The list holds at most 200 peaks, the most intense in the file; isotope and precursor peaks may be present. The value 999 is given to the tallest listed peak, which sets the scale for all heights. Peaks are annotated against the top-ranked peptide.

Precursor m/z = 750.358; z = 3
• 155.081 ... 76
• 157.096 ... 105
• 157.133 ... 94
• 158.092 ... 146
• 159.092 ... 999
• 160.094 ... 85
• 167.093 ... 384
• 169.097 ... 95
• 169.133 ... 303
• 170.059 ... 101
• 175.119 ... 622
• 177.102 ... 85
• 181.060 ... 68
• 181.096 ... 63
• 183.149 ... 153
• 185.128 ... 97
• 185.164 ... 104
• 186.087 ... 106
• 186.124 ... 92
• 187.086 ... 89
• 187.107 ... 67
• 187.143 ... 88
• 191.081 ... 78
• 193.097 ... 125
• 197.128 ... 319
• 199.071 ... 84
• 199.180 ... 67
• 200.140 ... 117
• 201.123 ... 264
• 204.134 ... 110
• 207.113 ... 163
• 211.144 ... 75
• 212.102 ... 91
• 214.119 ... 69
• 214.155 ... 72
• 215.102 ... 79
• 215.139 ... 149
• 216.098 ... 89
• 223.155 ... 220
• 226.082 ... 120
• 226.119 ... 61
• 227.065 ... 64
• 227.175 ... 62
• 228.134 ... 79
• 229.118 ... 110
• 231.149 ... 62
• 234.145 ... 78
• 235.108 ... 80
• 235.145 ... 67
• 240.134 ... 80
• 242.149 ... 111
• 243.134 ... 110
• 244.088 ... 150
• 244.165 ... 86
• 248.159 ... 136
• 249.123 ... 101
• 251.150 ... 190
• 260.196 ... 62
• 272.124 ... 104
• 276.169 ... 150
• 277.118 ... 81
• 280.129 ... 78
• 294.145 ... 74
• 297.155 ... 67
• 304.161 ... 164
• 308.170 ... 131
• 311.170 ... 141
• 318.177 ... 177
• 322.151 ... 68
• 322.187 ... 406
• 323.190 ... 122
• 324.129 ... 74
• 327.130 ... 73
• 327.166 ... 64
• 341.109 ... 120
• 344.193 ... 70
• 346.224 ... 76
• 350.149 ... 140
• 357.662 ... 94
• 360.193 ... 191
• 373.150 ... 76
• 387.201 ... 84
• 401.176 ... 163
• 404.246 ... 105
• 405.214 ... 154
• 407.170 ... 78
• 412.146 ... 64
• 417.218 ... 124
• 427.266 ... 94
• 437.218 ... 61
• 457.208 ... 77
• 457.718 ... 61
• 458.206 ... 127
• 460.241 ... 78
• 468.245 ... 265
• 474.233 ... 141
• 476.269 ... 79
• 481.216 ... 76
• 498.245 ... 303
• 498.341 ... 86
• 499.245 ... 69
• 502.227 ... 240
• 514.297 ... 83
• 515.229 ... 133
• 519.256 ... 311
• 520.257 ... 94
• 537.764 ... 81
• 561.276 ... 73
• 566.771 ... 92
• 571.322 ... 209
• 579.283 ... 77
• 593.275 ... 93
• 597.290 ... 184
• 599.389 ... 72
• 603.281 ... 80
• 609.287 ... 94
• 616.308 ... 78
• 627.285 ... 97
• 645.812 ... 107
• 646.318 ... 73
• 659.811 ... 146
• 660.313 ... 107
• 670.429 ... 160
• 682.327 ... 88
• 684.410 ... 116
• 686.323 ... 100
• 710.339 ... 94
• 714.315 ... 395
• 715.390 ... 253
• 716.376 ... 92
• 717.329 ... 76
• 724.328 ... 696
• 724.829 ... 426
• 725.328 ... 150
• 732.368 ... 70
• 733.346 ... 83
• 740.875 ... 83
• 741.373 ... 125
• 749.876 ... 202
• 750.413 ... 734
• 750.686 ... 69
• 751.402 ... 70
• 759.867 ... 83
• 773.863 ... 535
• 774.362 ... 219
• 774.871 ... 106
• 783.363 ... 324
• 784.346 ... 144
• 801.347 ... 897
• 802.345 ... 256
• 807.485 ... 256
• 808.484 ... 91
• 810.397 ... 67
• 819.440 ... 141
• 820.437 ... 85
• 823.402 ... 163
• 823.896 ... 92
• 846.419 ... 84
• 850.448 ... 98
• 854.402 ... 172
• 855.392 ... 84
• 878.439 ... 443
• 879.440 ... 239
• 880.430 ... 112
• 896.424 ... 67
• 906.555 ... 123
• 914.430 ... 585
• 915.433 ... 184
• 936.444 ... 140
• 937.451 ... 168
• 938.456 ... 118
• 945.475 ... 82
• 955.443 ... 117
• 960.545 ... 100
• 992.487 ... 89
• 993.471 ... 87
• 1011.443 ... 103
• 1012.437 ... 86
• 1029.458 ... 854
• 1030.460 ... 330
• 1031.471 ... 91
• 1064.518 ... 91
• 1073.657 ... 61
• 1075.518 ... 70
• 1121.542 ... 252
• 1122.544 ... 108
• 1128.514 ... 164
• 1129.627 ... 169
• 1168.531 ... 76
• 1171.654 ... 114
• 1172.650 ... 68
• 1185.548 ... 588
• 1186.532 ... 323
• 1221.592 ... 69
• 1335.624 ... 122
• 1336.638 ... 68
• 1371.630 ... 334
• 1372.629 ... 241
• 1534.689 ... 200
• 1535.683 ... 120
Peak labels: y1 (175.119) | y2 (304.161) | y3 (498.245) | y4 (627.285) | y5 (714.315) | y5^2+ (357.662) | y6 (801.347) | y6^2+ (401.176) | y7 (914.430) | y7^2+ (457.718) | y8 (1029.458) | y8^2+ (515.229) | y9 (1128.514) | y10 (1185.548) | y10^2+ (593.275) | y11 (1371.630) | y11^2+ (686.323) | y12 (1534.689) | b2 (276.169) | b3 (405.214) | b4 (519.256) | b5 (616.308) | b7 (878.439) | b8 (1064.518) | b9 (1121.542) | b9^2+ (561.276) | b11 (1335.624) | y1-NH3 (158.092) | y3-NH3 (481.216) | y7-H2O (896.424) | y8-H2O (1011.443) | y10-NH3 (1168.531) | b3-H2O (387.201) | b4-NH3 (502.227) | b11-NH3^2+ (659.811) | b13-NH3^2+ (759.867) | a7 (850.448) | internal GV (157.096) | internal PV-CO (169.133) | internal VD-CO (187.107) | internal PV (197.128) | internal LS (201.123) | internal NP (212.102) | internal VD (215.102) | internal DL (229.118) | internal FE-CO (249.123) | internal GVD (272.124) | internal FE (277.118) | internal NPV (311.170) | internal EH[Carbamidomethyl] (324.129) | internal YW (350.149) | internal PVY (360.193) | internal YWG (407.170) | internal WGVD (458.206) | internal NPVY (474.233) | immonium W (159.092) | immonium W M+1 (160.094) | y3 M+1 (499.245) | b4 M+1 (520.257) | b11-NH3^2+ M+1 (660.313) | y6 M+1 (802.345) | b7 M+1 (879.440) | y7 M+1 (915.433) | y8 M+1 (1030.460) | y8 M+2 (1031.471) | b9 M+1 (1122.544) | b11 M+1 (1336.638) | y11 M+1 (1372.629) | y12 M+1 (1535.683)
Sequence: KFENPVYWGVDLSSEH[Carbamidomethyl]ER (0.90)
Mods: carbamidomethylation on H16
Elemental formula: C101H145N27O32
Matched intensity: 46%
Source protein: Asparagine--tRNA ligase (asnS, P58694)
Residues: 326-343
Protein's organism: Escherichia coli
Neutral mass: 2248.052 Da

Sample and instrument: This sample is of Escherichia coli origin. Digest: trypsin. How were the spectra acquired? On Q Exactive, using HCD.